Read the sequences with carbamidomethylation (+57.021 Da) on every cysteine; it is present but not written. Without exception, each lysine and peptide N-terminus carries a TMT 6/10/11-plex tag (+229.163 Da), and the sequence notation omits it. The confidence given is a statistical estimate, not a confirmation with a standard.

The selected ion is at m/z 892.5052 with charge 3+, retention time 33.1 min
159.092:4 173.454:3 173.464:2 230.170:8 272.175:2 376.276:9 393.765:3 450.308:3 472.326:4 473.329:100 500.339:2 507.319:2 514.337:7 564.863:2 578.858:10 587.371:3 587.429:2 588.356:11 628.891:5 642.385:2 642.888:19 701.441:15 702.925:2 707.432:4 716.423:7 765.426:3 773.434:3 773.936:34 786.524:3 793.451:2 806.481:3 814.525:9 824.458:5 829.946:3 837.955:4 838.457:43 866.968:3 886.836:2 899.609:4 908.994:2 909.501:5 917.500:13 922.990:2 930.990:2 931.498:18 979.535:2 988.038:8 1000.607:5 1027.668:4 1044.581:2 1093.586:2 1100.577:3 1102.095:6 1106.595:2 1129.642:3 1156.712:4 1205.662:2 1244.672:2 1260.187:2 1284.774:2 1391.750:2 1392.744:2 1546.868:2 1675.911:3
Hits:
1. KQALQEQFDEWILDPK, 99%
Theoretical neutral mass: 2674.4939 Da | Mass error: -0.0 ppm | Bond coverage: 14 of 15 | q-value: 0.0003 | Organism: Homo sapiens | Order taken from the database: Q2-A3
Assignments: 376.276 (y1) | 473.329 (y2) | 588.356 (y3) | 701.441 (y4) | 814.525 (y5) | 1000.607 (y6) | 1129.642 (y7) | 1244.672 (y8) | 1391.750 (y9) | 587.429 (b1) | 786.524 (b3) | 393.765 (b3 2+) | 899.609 (b4) | 450.308 (b4 2+) | 1027.668 (b5) | 514.337 (b5 2+) | 1156.712 (b6) | 578.858 (b6 2+) | 1284.774 (b7) | 642.888 (b7 2+) | 716.423 (b8 2+) | 1546.868 (b9) | 773.936 (b9 2+) | 1675.911 (b10) | 838.457 (b10 2+) | 931.498 (b11 2+) | 988.038 (b12 2+) | 1044.581 (b13 2+) | 1102.095 (b14 2+) | 765.426 (b9-NH3 2+) | 829.946 (b10-NH3 2+) | 922.990 (b11-NH3 2+) | 1093.586 (b14-NH3 2+) | 886.836 (precursor-NH3 3+) | 159.092 (immonium W) | 230.170 (whole tag) | 1392.744 (y9 isotope)

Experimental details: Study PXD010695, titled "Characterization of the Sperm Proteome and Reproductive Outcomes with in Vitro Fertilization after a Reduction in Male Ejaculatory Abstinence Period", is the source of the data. Organism(s): Homo sapiens. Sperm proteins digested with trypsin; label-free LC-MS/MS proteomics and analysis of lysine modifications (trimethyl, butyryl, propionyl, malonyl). Conditions of this sample: material: sperm from semen; clinical group: normal. Digestion protease: trypsin. The peptide ions were fragmented by HCD; the mass spectrometer was Orbitrap Fusion.